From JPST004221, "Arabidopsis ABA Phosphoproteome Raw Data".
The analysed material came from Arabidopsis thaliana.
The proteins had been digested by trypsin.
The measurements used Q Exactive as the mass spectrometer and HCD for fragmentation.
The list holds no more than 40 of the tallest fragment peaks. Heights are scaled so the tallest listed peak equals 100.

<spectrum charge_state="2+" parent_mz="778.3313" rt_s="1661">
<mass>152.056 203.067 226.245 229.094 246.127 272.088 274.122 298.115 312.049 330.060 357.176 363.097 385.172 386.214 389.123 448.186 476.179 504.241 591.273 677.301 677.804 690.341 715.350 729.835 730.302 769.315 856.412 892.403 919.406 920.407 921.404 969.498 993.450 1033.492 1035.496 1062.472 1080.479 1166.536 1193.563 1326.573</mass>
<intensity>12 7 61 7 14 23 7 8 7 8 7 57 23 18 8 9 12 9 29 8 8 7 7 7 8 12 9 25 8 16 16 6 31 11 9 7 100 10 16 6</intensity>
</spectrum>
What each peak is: 203.067 is b(2), 229.094 is internal NN, 246.127 is internal C[Carbamidomethyl]I-28, 274.122 is internal C[Carbamidomethyl]I, 363.097 is b(3), 448.186 is a(4), 476.179 is b(4), 504.241 is y(4), 591.273 is y(5), 677.301 is y(12)^2+, 677.804 is y(12)^2+ 13C, 690.341 is y(6), 892.403 is y(8), 993.450 is y(9), 1062.472 is y(10)-18, 1080.479 is y(10), 1193.563 is y(11)
Peptide call: SDC[Carbamidomethyl]ISTDSVSNNEK, near certain
Modified residues: carbamidomethylation on C3
Molecular formula: C59H98N18O29S
Calculated monoisotopic mass: 1554.6468 Da
Intensity explained: 54%
Backbone bonds with an ion: 8 of 13
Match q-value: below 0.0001
Neutral mass: 1554.648 Da